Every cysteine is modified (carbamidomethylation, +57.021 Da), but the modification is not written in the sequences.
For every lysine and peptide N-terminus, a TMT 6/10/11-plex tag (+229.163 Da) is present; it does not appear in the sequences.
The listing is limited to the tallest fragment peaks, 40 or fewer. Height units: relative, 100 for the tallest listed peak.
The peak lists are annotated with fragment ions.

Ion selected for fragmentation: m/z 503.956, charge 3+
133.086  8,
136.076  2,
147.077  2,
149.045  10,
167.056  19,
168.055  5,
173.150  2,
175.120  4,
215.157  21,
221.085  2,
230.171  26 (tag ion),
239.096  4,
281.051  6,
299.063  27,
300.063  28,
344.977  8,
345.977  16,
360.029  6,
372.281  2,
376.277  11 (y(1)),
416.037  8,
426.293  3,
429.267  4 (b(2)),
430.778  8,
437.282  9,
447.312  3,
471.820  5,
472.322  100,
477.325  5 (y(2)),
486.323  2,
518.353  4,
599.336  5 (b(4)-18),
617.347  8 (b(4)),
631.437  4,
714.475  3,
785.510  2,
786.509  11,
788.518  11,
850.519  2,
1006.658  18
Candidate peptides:
* QATSISSETK (0.90)
Calculated mass: 1508.8452 Da
Bonds covered: 4 of 9
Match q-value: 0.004
Protein's organism: Homo sapiens

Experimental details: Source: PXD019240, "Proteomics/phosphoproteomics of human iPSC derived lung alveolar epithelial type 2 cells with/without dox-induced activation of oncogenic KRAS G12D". Organism of origin: Homo sapiens. The sample: strain: iPSC line with NKX2-1 GFP and SFTPC tdTomato reporters; material: iPSC-derived alveolar epithelial type 2 cells; genotype: doxycycline-inducible KRAS G12D in AAVS1; extract: whole proteome; tmt mix: doxycycline vs vehicle. Proteins were digested with trypsin. The instrument was Q Exactive HF-X. Fragments with a clear isotope pattern were recalculated as singly charged ions.